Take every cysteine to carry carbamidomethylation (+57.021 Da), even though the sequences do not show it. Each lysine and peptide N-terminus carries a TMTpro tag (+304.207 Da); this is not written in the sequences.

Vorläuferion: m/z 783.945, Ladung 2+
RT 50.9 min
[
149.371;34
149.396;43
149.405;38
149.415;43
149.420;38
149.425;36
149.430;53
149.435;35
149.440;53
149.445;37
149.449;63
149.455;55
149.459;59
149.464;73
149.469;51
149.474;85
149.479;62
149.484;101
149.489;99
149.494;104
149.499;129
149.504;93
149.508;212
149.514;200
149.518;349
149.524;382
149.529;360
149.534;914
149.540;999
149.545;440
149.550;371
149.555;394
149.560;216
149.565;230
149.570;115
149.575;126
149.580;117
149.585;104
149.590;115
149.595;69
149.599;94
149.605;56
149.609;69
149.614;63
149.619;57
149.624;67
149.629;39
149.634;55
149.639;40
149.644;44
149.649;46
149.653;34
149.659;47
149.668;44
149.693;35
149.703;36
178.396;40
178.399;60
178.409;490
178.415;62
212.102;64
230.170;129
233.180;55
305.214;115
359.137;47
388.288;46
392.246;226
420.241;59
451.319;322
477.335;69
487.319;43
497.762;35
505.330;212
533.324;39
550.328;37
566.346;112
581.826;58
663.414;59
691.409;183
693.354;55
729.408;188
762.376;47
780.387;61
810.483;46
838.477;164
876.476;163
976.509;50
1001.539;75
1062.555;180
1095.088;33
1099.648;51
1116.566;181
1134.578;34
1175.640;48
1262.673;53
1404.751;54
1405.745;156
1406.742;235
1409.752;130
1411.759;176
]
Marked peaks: y1 = 451.32, b1 = 392.25, b2 = 505.33, y3 = 729.41, b3 = 691.41, b6 = 1116.57, y5 = 1062.56, b4 = 838.48, y4 = 876.48, cleaved tag = 305.21, y2 = 566.35, b5 = 1001.54, a2 = 477.34, a3 = 663.41, y6 = 1175.64, a4 = 810.48, b2-H2O = 487.32
Suggested sequence: SIWFYDK - 0.99
PTMs: only the fixed ones; Formula: C64[13C]14H113N11[15N]4O18; Theoretical neutral mass: 1565.8739 Da; Bonds covered: 6 of 6; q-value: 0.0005; Protein's organism: Homo sapiens; Termini: one end was not made by the enzyme; Order not shown by the fragments: none

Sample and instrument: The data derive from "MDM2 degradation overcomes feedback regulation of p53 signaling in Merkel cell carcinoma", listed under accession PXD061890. The material is from Homo sapiens. The protease here was trypsin. The peptide ions were fragmented by HCD; the mass spectrometer was Orbitrap Fusion Lumos.